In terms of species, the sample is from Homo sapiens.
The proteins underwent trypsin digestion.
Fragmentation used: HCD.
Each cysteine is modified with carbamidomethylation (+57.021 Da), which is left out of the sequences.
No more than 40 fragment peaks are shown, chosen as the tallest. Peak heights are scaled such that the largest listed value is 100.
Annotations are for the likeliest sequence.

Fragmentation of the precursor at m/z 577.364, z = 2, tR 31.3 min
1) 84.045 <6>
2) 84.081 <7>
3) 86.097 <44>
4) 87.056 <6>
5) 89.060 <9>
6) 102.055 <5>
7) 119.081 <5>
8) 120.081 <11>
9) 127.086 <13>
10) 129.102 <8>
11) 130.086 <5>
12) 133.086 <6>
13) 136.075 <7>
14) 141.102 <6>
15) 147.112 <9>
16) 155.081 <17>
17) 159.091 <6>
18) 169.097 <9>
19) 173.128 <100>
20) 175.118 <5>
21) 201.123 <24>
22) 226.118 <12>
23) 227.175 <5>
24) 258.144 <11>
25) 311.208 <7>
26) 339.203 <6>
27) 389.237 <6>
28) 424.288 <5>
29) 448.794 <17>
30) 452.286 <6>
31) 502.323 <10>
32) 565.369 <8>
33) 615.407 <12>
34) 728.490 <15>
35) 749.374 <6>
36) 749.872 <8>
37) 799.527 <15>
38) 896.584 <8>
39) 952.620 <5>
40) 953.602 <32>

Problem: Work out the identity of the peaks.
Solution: 147.112 (y1), 389.237 (y3), 502.323 (y4), 615.407 (y5), 728.490 (y6), 799.527 (y7), 896.584 (y8), 448.794 (y8^2), 953.602 (y9), 201.123 (b2), 258.144 (b3), 129.102 (y1-18), 130.086 (y1-17), 173.128 (a2), 127.086 (int GP-28), 141.102 (int PA-28), 155.081 (int GP), 169.097 (int PA), 226.118 (int GPA), 227.175 (int LL), 339.203 (int LGPA), 84.081 (immonium K-17), 86.097 (immonium L/I)

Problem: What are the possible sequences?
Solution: SLGPALLLLQ[Deamidated]K
Certainty: 99%
Next best: none in contention